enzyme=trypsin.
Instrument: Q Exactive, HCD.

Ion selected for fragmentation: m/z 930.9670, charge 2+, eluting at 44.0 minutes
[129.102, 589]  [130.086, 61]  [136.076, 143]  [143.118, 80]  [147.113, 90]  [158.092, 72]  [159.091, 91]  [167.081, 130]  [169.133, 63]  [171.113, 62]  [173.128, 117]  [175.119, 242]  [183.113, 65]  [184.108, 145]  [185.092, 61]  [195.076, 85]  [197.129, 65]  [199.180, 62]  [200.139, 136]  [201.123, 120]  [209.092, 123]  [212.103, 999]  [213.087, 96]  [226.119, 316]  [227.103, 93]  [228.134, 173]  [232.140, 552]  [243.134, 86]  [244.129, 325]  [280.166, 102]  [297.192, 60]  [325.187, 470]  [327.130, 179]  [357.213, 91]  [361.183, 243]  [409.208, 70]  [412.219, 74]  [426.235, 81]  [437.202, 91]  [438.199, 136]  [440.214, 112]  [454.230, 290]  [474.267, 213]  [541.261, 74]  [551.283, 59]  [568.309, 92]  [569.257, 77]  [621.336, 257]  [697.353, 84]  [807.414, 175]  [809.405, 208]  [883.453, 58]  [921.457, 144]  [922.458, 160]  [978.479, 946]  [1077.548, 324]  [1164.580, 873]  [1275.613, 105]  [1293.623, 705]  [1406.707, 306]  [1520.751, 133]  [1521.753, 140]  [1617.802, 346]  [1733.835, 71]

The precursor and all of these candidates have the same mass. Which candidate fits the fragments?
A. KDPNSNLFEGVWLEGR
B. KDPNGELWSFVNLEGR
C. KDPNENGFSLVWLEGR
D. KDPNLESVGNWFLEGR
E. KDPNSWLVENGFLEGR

Chosen: D (KDPNLESVGNWFLEGR).

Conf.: high, 99%
Peak annotations:
mz,ion
212.10,PN internal
978.48,y8+
1164.58,y10+
1293.62,y11+
232.14,y2+
325.19,PNL internal
1617.80,y14+
244.13,b2+
1077.55,y9+
226.12,b2-H2O+
1406.71,y12+
454.23,PNLE internal
621.34,y5+
361.18,y3+
175.12,y1+
474.27,y4+
809.41,y14++
327.13,DPN internal
807.41,y6+
228.13,NL internal
922.46,parent-NH3++
184.11,PN-CO internal
921.46,y7+
1521.75,y13+ M+1
200.14,NL-CO internal
438.20,b4-NH3+
1520.75,y13+
440.21,DPNL internal
1275.61,y11-H2O+
213.09,DP internal
227.10,b2-NH3+
568.31,b5+
159.09,imm. W
243.13,LE internal
697.35,b6+
541.26,PNLES internal
158.09,y1-NH3+
185.09,DP-CO internal
551.28,b5-NH3+
883.45,b8+